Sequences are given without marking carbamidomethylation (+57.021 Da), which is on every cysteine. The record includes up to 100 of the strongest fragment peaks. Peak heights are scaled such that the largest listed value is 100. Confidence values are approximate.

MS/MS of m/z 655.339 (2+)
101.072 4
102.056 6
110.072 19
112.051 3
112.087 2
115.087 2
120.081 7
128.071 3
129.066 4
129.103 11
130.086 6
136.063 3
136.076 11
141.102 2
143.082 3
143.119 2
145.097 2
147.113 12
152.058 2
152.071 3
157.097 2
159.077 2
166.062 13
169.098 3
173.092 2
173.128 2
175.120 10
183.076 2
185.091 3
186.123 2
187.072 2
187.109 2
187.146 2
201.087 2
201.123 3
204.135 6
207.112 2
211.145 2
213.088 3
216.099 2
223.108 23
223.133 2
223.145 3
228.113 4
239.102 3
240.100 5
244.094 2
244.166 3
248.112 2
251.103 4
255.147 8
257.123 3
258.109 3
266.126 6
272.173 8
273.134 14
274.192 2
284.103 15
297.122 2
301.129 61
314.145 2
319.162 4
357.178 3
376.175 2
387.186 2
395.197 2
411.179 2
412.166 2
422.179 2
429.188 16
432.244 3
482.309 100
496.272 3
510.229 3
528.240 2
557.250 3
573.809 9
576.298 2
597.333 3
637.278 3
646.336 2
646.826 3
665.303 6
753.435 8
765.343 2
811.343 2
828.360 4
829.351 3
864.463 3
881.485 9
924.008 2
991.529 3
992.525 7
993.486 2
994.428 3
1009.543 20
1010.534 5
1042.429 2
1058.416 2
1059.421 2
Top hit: YHQQGVDPLPR (confidence 0.99)
Modifications: none
Chemical formula: C58H88N18O17
Monoisotopic mass: 1308.6575 Da
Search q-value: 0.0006
Protein: Large ribosomal subunit protein mL51 (mrpl-51, Q22438)
Residues: 50-60
Taxon: Caenorhabditis elegans
Order taken from the database: G5-V6, P8-L9
Fragment assignments: {"Q immonium": 101.072, "H immonium": 110.072, "R-17 immonium": 112.087, "int. GV-28": 129.103, "Y immonium": 136.076, "int. GV": 157.097, "y1": 175.120, "int. DP-28": 185.091, "int. PL": 211.145, "int. DP": 213.088, "y2-17": 255.147, "int. QQ": 257.123, "int. HQ": 266.126, "y2": 272.173, "a2": 273.134, "b2": 301.129, "int. QQG": 314.145, "b6^2": 357.178, "b3-18": 411.179, "b3-17": 412.166, "b3": 429.188, "y8-18^2": 432.244, "y4": 482.309, "y9-18^2": 496.272, "b4": 557.250, "y10^2": 573.809, "y5": 597.333, "p-18^2": 646.336, "p-17^2": 646.826, "y7": 753.435, "b7-17": 811.343, "b7": 828.360, "y8-17": 864.463, "y8": 881.485, "y9-18": 991.529, "y9-17": 992.525, "y9": 1009.543}

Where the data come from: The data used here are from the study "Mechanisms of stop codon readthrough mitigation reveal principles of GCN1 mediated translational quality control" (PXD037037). Species listed for the study: Caenorhabditis elegans and Homo sapiens. Protein cleavage by trypsin. Mass spectrometer Q Exactive HF, fragmentation HCD.